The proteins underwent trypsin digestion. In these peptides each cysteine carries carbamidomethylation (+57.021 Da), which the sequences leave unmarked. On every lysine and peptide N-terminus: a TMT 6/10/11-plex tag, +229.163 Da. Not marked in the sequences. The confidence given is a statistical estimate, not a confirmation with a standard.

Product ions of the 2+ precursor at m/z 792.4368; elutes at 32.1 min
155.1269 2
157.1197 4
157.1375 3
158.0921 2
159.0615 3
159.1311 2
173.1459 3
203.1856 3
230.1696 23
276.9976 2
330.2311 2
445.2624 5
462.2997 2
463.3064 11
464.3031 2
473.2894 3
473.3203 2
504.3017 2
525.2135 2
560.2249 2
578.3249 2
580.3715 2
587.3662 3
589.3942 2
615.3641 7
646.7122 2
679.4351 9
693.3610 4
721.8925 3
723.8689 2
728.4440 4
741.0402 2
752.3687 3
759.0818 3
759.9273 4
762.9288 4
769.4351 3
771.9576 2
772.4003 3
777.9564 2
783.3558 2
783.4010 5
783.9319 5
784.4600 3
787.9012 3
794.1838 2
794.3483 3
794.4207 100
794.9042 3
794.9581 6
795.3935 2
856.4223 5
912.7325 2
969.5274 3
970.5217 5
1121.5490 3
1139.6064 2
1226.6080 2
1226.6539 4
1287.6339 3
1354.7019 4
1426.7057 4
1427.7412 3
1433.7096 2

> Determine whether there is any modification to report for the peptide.
No modifications to list.

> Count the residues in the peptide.
Residues: 10.

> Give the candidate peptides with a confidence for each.
1) QSGLLYDDSK 0.99

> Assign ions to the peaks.
230.1696 (intact tag), 330.2311 (a1), 445.2624 (b2), 463.3064 (y2), 578.3249 (y3), 587.3662 (a4), 615.3641 (b4), 693.3610 (y4), 728.4440 (b5), 783.9319 (precursor-17^2+), 856.4223 (y5), 969.5274 (y6), 1121.5490 (b8), 1139.6064 (y8), 1226.6539 (y9)